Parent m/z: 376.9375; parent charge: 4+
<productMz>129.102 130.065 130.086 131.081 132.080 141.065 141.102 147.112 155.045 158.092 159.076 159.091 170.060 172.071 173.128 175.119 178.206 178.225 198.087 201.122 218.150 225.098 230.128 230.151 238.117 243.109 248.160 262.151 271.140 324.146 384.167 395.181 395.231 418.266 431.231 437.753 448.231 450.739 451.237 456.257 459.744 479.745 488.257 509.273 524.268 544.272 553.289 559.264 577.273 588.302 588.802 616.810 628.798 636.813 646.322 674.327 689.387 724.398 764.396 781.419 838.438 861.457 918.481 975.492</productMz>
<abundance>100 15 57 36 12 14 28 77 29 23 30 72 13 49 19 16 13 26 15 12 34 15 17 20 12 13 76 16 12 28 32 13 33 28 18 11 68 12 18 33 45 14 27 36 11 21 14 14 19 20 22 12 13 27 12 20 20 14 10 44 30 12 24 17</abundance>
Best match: TGNAWHSK(gg)NFTK (confident, 99%)
Modifications: a diglycine remnant of ubiquitin on K8 | Calculated mass: 1503.7219 Da | Error: -0.6 ppm | Bonds covered: 8 of 11 | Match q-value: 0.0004 | Source protein: Poly [ADP-ribose] polymerase 1 (PARP1, P09874) | Species: Homo sapiens
Marked peaks: y1-H2O at 129.102; y1-NH3 at 130.086; a2 at 131.081; b2-H2O at 141.065; y1 at 147.112; b2 at 159.076; imm W at 159.091; y2-H2O at 230.151; internal GNA at 243.109; y2 at 248.160; internal AWH at 395.181; y3 at 395.231; y7-NH3++ at 479.745; y7++ at 488.257; y4 at 509.273; y9++ at 616.810; y6 at 838.438; y7 at 975.492

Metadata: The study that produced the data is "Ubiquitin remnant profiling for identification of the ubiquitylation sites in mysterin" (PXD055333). Derived from Homo sapiens. Recorded for this sample: strain: HEK293T; material: cells; extract: K-ε-GG ubiquitin remnant peptide enrichment. Proteins were cut into peptides with trypsin. Fragmentation: HCD; instrument: Orbitrap Fusion Lumos.